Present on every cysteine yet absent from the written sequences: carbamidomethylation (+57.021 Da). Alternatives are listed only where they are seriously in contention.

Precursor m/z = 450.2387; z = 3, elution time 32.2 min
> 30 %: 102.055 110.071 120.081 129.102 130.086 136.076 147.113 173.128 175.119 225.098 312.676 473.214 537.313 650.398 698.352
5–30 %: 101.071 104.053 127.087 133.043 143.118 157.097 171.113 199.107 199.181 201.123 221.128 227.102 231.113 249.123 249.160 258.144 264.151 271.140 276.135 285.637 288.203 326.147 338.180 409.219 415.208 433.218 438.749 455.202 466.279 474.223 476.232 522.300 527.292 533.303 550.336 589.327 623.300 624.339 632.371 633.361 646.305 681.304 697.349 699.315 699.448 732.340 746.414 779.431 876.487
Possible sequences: {"SHTFPELAYRK": "99%"}
Chemical formula: C62H93N17O17
Theoretical neutral mass: 1347.6935 Da
Error: +0.5 ppm
Explained intensity: 48%
Bond coverage: 8 of 10
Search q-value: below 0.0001
Protein's organism: Homo sapiens
Residues whose order the peaks leave open: S1-H2, Y9-R10
Assignments: y1 = 147.113 | y3 = 466.279 | y4 = 537.313 | y5 = 650.398 | y6 = 779.431 | y7 = 876.487 | y7^2 = 438.749 | b2 = 225.098 | b3 = 326.147 | b4 = 473.214 | b5^2 = 285.637 | b6 = 699.315 | y1-18 = 129.102 | y1-17 = 130.086 | b4-18 = 455.202 | b6-18 = 681.304 | b8-18^2 = 433.218 | Imm-E = 102.055 | Imm-H = 110.071 | Imm-F = 120.081 | Imm-Y = 136.076

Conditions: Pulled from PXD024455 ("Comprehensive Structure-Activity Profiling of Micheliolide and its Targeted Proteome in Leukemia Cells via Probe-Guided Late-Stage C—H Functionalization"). The material is from Homo sapiens. Recorded for this sample: strain: M9-ENL1; material: cell lysate; extract: neutravidin pull-down with biotinylated micheliolide probe. Protein digestion was performed with trypsin. MS2 spectra: HCD, acquired on Q Exactive Plus.